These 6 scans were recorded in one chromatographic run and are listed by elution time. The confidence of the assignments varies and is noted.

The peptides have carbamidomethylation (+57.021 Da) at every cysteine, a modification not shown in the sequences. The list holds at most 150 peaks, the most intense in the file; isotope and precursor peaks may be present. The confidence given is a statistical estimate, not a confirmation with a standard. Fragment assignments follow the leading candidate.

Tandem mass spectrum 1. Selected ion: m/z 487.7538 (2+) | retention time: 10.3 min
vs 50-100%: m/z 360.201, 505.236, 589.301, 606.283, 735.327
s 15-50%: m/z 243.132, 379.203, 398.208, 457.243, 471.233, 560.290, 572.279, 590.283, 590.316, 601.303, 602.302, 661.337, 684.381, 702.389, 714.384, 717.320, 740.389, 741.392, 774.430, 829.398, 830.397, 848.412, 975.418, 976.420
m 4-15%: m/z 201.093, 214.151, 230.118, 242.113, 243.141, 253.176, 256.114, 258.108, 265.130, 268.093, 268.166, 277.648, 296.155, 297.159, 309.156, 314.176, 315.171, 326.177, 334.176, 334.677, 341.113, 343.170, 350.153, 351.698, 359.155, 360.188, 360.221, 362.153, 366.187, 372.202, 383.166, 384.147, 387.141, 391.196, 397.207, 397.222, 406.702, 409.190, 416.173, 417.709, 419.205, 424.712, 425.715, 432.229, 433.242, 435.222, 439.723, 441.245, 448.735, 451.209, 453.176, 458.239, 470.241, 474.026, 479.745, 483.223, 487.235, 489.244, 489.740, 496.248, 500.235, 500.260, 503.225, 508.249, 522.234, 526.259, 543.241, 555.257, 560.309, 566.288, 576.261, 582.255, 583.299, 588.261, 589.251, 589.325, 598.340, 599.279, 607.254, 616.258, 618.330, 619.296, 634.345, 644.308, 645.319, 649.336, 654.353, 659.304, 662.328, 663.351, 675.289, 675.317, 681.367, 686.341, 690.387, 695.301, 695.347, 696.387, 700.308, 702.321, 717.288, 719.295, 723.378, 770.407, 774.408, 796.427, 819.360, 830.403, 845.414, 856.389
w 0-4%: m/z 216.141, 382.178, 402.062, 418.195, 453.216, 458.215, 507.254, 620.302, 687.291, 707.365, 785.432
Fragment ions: -
Matches: no confident match

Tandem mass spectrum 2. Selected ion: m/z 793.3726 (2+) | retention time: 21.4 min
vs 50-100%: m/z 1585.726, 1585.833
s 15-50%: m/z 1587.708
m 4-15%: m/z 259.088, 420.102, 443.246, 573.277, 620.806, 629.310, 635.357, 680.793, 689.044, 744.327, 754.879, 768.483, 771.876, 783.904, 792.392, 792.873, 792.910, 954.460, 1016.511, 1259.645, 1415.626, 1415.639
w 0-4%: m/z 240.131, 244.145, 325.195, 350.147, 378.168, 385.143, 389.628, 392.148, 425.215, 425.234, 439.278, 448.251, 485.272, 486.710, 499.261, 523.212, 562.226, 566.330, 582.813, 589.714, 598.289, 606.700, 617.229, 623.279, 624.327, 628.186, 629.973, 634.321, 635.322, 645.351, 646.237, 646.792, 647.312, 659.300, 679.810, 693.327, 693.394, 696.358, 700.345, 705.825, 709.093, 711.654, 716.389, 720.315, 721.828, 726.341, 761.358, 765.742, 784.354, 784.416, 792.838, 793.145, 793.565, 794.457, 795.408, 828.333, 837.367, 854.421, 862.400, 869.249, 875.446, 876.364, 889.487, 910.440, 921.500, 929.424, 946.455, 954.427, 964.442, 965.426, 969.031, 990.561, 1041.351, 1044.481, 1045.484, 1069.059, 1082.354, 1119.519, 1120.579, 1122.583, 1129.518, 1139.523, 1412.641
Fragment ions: -
Matches: none found

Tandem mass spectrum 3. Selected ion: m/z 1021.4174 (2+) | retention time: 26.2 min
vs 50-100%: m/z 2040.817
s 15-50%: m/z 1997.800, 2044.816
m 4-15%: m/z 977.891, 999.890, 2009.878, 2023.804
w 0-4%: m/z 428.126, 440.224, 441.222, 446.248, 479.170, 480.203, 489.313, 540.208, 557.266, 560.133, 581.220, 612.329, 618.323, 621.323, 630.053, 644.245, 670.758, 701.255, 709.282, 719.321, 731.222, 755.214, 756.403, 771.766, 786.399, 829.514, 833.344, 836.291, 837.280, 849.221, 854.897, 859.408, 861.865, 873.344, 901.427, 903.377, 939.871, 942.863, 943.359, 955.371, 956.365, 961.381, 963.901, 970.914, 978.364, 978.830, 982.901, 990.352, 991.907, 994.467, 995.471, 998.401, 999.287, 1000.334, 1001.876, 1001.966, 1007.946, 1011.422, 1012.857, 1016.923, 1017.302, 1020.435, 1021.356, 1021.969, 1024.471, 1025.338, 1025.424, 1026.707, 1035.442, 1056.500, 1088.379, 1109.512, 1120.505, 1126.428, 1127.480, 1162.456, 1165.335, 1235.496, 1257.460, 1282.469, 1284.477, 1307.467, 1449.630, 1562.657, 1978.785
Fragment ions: -
Matches: unidentified

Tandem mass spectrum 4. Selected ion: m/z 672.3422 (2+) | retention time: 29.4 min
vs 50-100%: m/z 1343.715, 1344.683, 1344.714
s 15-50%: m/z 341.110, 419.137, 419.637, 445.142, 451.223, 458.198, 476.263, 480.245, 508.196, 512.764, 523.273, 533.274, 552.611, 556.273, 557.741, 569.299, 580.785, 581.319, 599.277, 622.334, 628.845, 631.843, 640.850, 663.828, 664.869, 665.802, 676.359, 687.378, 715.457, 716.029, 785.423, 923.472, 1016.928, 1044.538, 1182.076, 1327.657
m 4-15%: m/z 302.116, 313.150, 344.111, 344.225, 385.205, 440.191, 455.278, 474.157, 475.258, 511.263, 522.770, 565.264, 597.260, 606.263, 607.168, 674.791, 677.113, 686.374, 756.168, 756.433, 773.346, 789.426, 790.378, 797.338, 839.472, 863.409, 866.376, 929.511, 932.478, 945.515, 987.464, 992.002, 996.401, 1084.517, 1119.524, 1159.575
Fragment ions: -
Matches: no peptide assigned

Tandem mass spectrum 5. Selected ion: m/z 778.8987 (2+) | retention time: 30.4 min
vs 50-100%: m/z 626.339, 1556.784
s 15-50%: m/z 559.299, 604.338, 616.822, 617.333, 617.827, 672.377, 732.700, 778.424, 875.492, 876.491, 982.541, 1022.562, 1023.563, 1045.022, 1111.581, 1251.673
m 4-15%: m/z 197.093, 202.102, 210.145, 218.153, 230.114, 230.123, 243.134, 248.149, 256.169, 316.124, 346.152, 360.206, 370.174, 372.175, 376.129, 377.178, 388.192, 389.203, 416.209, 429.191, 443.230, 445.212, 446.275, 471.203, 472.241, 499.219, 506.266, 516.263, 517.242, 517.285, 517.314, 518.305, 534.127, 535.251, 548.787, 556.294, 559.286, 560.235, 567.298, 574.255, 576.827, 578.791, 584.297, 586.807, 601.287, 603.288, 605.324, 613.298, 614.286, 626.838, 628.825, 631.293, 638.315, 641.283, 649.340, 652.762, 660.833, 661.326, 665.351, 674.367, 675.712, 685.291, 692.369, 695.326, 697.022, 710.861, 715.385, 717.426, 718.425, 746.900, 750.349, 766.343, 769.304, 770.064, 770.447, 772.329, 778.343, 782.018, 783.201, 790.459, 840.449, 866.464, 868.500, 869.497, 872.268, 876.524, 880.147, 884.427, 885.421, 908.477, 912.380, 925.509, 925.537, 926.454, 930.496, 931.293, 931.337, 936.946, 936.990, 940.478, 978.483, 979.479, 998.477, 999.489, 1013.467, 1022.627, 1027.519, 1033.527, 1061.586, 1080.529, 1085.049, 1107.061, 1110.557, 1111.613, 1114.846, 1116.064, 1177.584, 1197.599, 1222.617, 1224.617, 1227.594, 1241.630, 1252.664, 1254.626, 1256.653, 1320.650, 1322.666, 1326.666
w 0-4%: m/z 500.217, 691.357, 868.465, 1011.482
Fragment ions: 559.299 = y5; 672.377 = y6; 868.500 = y8; 925.509 = y9; 982.541 = y10; 1111.581 = y11; 556.294 = y11++; 445.212 = b4; 574.255 = b5; 884.427 = b9; 1222.617 = y12-H2O; 979.479 = b10-H2O; 869.497 = y8 iso1
Matches:
  AMLEEGGPVLAQGQR isolated at M+1 (confidence 0.85)

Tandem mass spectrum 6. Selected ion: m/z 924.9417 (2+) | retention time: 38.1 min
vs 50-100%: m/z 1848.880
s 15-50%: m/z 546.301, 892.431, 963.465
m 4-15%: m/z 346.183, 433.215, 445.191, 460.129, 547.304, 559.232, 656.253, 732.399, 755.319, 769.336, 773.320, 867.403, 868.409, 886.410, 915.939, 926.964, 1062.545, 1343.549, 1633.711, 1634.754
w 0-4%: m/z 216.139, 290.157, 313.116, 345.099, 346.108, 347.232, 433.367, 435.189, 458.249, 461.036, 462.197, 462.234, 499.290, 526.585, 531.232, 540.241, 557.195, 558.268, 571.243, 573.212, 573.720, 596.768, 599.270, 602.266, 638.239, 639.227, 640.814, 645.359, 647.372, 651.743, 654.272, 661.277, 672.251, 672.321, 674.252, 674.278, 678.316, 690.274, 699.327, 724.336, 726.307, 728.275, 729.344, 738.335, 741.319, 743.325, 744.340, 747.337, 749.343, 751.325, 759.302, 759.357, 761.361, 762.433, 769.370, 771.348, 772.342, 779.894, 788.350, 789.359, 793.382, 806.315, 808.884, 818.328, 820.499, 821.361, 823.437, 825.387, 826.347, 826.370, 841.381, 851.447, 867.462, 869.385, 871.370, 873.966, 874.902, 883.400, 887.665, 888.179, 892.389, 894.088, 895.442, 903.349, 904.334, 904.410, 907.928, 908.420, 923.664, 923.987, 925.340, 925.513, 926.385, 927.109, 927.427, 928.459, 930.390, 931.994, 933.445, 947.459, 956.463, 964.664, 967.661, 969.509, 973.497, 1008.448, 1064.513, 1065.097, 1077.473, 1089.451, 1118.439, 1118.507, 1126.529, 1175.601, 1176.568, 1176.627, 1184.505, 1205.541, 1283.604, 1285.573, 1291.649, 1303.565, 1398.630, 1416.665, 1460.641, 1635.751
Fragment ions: -
Matches: not identified

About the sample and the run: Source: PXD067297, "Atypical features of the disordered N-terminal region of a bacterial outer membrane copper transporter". The sample under study is from Caulobacter vibrioides NA1000. Sample details: strain: NA1000; medium: PYE. Proteins were digested with trypsin. The measurements were made on timsTOF Pro.